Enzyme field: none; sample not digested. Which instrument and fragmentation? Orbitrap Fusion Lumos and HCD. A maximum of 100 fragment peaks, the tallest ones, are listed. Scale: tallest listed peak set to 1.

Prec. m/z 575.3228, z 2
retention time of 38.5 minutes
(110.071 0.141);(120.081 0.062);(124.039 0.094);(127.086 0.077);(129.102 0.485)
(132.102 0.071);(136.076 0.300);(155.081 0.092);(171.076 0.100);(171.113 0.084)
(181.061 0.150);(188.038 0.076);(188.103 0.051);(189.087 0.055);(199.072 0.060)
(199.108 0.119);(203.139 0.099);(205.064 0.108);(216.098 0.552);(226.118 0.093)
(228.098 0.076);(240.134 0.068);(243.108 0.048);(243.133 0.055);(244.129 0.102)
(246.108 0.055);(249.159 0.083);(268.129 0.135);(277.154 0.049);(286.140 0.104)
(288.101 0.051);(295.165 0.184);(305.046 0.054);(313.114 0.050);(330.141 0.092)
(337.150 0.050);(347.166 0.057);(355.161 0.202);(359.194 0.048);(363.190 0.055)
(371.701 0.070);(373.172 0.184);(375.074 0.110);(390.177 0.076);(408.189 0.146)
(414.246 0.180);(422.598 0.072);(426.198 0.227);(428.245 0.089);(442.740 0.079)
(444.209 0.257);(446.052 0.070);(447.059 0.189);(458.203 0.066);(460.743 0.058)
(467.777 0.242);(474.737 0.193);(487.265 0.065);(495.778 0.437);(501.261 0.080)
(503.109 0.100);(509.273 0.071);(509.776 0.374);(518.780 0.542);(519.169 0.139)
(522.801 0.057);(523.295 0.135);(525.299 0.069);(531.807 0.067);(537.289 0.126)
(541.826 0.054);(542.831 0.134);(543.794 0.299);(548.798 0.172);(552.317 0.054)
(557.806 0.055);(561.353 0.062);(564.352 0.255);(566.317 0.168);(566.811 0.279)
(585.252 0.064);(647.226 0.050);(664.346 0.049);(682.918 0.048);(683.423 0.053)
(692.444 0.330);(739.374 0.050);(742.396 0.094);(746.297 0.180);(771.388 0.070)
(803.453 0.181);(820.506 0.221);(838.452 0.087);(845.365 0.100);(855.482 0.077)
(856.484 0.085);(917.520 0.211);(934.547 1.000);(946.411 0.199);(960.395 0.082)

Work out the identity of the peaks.
132.102 = y1 +I, 295.165 = y2 +Y, 564.352 = y4 +RL, 692.444 = y5 +K, 820.506 = y6 +Q, 934.547 = y7 +N, 467.777 = y7++, 531.807 = y8++ +Q, 216.098 = b2 +SQ, 330.141 = b3 +N, 458.203 = b4 +Q, 742.396 = b6 +KR, 371.701 = b6++, 855.482 = b7 +L, 428.245 = b7++, 509.776 = b8++ +Y, 277.154 = y2-H2O, 917.520 = y7-NH3, 523.295 = y8-NH3++, 199.072 = b2-NH3, 313.114 = b3-NH3, 363.190 = b6-NH3++, 838.452 = b7-NH3, 501.261 = b8-NH3++, 188.103 = a2, 566.317 = p-H2O++, 566.811 = p-NH3++, 561.353 = int KRLY, 136.076 = immonium Y

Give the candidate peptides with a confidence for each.
SQNQKRLYI (almost certain, 99%)

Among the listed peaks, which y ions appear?
y1, y2, y4, y5, y6, y7 and y8.

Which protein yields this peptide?
N-alpha-acetyltransferase 50 (NAA50, Q9GZZ1), residues 66 to 74.